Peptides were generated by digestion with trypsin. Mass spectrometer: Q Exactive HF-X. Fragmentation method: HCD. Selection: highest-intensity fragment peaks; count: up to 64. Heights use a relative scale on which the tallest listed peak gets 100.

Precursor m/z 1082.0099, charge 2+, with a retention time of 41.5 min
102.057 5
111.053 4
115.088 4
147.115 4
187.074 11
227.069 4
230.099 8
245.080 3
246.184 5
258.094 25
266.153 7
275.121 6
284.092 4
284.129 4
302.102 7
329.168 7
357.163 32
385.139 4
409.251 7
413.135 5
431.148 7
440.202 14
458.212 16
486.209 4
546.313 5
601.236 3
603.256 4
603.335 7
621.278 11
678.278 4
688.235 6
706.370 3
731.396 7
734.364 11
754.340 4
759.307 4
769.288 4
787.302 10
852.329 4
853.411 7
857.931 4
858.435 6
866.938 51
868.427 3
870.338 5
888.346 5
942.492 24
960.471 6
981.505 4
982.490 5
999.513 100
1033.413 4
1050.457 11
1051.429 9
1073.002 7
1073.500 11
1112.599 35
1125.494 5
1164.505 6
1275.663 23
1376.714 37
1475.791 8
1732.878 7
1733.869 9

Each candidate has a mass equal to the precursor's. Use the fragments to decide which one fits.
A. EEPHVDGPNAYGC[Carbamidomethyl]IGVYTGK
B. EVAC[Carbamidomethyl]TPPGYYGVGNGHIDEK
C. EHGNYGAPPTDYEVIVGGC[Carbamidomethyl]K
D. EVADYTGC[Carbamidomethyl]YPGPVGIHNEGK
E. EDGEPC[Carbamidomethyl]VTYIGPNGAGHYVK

Final answer: E, EDGEPC[Carbamidomethyl]VTYIGPNGAGHYVK.

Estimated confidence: almost certain, 99%
Marked peaks:
102.057,a1+
147.115,y1+
187.074,int. GE
227.069,b2-H2O+
230.099,int. PC[Carbamidomethyl]-CO
245.080,b2+
246.184,y2+
258.094,int. PC[Carbamidomethyl]
284.092,b3-H2O+
284.129,int. GEP
302.102,b3+
357.163,int. PC[Carbamidomethyl]V
409.251,y3+
413.135,b4-H2O+
431.148,b4+
458.212,int. PC[Carbamidomethyl]VT
486.209,int. EPC[Carbamidomethyl]V
546.313,y4+
603.335,y5+
621.278,int. PC[Carbamidomethyl]VTY
688.235,b6+
731.396,y7+
734.364,int. PC[Carbamidomethyl]VTYI
759.307,a7+
769.288,b7-H2O+
787.302,b7+
857.931,y16-H2O++
858.435,y16-H2O++ isotope
866.938,y16++
870.338,b8-H2O+
888.346,b8+
942.492,y9+
982.490,y10-NH3+
999.513,y10+
1033.413,b9-H2O+
1073.002,p-H2O++
1073.500,p-NH3++
1112.599,y11+
1164.505,b10+
1275.663,y12+
1376.714,y13+
1475.791,y14+
1732.878,y16+
1733.869,y16+ isotope